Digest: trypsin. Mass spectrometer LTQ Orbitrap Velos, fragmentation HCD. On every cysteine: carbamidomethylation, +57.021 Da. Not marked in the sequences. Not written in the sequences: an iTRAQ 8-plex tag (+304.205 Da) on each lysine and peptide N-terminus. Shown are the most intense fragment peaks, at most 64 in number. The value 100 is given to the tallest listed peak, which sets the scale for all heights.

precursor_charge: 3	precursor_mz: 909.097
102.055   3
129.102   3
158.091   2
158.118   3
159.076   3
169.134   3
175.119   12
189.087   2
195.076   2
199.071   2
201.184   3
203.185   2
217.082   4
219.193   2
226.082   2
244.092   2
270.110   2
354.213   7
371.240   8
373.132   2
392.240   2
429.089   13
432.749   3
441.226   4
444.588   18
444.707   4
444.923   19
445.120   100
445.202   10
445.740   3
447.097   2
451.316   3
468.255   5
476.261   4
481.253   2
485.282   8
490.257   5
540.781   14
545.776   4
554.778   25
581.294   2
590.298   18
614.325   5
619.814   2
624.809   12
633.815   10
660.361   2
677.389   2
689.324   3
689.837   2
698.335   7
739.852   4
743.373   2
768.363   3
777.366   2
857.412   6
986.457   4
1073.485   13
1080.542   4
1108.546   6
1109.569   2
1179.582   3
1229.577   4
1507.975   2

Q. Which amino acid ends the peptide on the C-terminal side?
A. R (arginine).

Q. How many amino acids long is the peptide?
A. It has 22 residues.

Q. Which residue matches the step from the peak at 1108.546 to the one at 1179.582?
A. The two peaks differ by 71.036; this matches alanine (A), residue mass 71.037.

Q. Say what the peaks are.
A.
- 102.055: immonium E
- 158.091: y1-NH3
- 159.076: AS internal
- 175.119: y1
- 189.087: SE-CO internal
- 199.071: SE-H2O internal
- 217.082: SE internal
- 226.082: EN-H2O internal
- 244.092: EN internal
- 354.213: y3-NH3
- 371.240: y3
- 373.132: ENE internal
- 392.240: b1
- 468.255: y4-NH3
- 481.253: b6-H2O++
- 485.282: y4
- 490.257: b6++
- 545.776: b7-H2O++
- 554.778: b7++
- 581.294: b8-H2O++
- 590.298: b8++
- 614.325: y5
- 624.809: b9-H2O++
- 633.815: b9++
- 660.361: b3-NH3
- 677.389: b3
- 689.324: b10-H2O++
- 689.837: b10-H2O++ iso1
- 698.335: b10++
- 739.852: b11-H2O++
- 743.373: y6
- 768.363: b12-H2O++
- 777.366: b12++
- 857.412: y7
- 986.457: y8
- 1073.485: y9
- 1108.546: b7
- 1179.582: b8
- 1229.577: y11

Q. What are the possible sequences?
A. SREQSSEASETGVSENEENPVR (prob. 99%)

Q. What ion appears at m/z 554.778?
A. You are looking at b7++ at m/z 554.778, which corresponds to the first 7 residues (SREQSSE), charge 2+.